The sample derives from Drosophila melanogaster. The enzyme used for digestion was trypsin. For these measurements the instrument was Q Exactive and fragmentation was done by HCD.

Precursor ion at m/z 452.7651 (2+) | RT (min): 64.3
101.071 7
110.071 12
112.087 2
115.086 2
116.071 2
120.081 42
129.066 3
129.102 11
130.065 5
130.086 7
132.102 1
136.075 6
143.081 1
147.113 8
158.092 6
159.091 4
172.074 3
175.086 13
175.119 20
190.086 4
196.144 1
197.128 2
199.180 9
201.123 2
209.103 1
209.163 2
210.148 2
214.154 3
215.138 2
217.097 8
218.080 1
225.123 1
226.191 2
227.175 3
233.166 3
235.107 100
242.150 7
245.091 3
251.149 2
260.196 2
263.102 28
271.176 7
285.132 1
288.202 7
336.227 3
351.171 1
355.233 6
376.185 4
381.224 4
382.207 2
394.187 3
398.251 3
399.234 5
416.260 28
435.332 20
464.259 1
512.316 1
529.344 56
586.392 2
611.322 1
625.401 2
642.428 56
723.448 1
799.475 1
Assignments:
* 175.12 = y1 +R
* 288.20 = y2 +I
* 416.26 = y3 +Q
* 529.34 = y4 +I
* 642.43 = y5 +L
* 263.10 = b2 +DF
* 376.19 = b3 +L
* 158.09 = y1-17
* 271.18 = y2-17
* 398.25 = y3-18
* 399.23 = y3-17
* 512.32 = y4-17
* 625.40 = y5-17
* 245.09 = b2-18
* 235.11 = a2
* 199.18 = internal-LI-28
* 214.15 = internal-IQ-28
* 227.18 = internal-LI
* 242.15 = internal-IQ
* 355.23 = internal-LIQ
* 101.07 = imm(Q)
* 112.09 = imm(R-17)
* 120.08 = imm(F)
Proposed peptides:
1. DFLIQIR	near certain, 99%
Elemental formula: C42H69N11O11 | Monoisotopic mass: 903.5178 Da | Matched intensity: 72% | From protein: Exportin-1 (emb, Q9TVM2) | Residues: 1008-1014 | Order not shown by the fragments: D1-F2